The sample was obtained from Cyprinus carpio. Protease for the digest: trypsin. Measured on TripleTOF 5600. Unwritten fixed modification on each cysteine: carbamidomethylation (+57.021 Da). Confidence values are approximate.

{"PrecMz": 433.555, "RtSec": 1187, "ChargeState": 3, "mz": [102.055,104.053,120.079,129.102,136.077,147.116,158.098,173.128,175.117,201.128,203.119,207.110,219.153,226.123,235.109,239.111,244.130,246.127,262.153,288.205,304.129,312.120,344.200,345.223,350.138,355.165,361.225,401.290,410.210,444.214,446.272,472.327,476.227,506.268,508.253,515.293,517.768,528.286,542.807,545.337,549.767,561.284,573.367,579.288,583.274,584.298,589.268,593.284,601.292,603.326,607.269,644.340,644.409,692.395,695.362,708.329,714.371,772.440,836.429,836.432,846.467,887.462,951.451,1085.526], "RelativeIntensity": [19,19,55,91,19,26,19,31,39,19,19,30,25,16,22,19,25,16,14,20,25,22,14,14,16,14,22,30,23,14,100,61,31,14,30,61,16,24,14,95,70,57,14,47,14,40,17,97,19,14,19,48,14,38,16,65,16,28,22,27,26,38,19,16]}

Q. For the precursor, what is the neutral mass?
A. Neutral mass = 3 × (m/z − 1.00728) = 1297.643 Da.

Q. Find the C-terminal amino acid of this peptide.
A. Arginine (R)

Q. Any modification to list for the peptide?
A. Yes, the peptide has oxidation on M8.

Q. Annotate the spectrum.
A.
y1 +R: 175.117
y2 +S: 262.153
y3 +V: 361.225
y4 +M(+15.99): 508.253
y5 +A: 579.288
y6 +E: 708.329
y7 +K: 836.429
y8 +D: 951.451
y8 2+: 476.227
y9 2+ +F: 549.767
y10 2+ +S: 593.284
y5-CH4SO: 515.293
y5-H2O: 561.284
y7-NH3 2+: 410.210
y9-CH4SO 2+: 517.768
a2: 173.128
imm(E): 102.055
imm(M): 104.053
imm(F): 120.079

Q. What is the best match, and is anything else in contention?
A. LSFDKEAM(+15.99)VSR
Estimated confidence: 90%
Not ruled out: none in contention

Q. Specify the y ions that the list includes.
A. y1, y2, y3, y4, y5, y6, y7, y8, y9 and y10.

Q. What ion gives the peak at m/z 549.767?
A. The identity of the m/z 549.767 peak is y9 2+: the last 9 residues (FDKEAMVSR), charge 2+.

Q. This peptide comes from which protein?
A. Transaldolase (A0A8C2DHP3), residues 152 to 162; it is shared, with other genes numbering 4.